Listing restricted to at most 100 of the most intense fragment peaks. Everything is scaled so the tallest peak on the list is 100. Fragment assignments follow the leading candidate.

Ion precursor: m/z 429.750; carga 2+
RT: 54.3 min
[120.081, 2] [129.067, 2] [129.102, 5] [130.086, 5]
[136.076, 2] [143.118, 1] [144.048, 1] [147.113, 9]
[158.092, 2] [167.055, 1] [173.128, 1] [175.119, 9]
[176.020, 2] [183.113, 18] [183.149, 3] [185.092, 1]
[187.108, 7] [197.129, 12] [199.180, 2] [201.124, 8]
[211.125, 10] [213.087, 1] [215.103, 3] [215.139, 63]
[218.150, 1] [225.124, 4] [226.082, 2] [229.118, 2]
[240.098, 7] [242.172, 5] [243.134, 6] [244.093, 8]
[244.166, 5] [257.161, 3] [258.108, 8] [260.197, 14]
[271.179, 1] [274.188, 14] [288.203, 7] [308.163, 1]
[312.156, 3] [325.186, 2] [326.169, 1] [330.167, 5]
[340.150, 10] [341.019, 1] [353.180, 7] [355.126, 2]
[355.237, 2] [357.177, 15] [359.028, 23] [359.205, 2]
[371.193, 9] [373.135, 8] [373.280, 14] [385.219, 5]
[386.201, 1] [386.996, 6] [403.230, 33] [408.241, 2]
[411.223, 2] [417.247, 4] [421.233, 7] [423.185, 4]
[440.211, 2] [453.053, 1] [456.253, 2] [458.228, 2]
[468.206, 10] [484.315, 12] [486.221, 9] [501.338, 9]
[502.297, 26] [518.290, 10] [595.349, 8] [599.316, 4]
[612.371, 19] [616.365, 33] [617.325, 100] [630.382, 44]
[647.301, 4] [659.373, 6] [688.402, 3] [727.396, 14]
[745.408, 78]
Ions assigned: 129.102: y1-H2O, 130.086: y1-NH3, 147.113: y1, 215.139: a2, 225.124: b2-H2O, 243.134: b2, 260.197: y2, 340.150: b3-NH3, 355.126: int(Q(deam)NE-H2O), 357.177: b3, 373.135: int(Q(deam)NE), 373.280: y3, 421.233: parent-NH3²⁺, 458.228: a4, 468.206: b4-H2O, 484.315: y4-H2O, 486.221: b4, 616.365: y5, 727.396: y6-H2O, 745.408: y6
Peptide call: LQ(deam)NEILK
Est. probability: 60%
Runners-up: EVEQLIK, probability 40%
The evidence is split between these peptides.

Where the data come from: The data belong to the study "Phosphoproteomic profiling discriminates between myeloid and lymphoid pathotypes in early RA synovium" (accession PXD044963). The analysed material came from Homo sapiens. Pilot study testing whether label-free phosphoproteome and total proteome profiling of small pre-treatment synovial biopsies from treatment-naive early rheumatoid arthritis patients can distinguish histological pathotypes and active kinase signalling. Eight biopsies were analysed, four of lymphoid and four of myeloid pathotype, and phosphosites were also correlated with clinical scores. Protease for the digest: trypsin. The peptides were measured on Q Exactive.